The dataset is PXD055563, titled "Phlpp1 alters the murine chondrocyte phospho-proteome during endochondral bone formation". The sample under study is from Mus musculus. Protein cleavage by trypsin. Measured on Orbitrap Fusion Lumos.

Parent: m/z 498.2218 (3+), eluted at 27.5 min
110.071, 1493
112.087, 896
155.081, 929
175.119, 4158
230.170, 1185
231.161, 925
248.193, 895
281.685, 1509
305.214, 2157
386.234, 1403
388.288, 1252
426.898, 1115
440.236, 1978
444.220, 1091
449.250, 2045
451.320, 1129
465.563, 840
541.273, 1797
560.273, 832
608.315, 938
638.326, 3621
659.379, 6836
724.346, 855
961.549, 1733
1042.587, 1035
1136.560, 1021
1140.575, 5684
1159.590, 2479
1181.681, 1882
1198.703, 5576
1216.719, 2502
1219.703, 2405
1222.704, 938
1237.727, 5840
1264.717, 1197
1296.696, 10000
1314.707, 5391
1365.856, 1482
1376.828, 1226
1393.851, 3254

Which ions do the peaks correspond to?
y_1: 175.12
b_1 2+: 231.16
y_4-H3PO4: 444.22
y_5-H3PO4: 541.27
y_6-H3PO4: 638.33
b_3-H3PO4: 659.38
p-H3PO4 3+: 465.56
immonium R-NH3: 112.09
intact tag: 305.21

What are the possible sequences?
1. [+304.2071]-RES[+79.9663]PPS[+79.9663]AER: secure

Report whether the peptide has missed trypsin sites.
Total missed: 1 (after R1).

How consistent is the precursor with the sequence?
The expected m/z is 498.2221, making the error -0.6 ppm.

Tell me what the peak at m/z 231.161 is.
m/z 231.161, ion b_1 2+, the first residue (R), charge 2+.

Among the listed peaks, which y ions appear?
y1.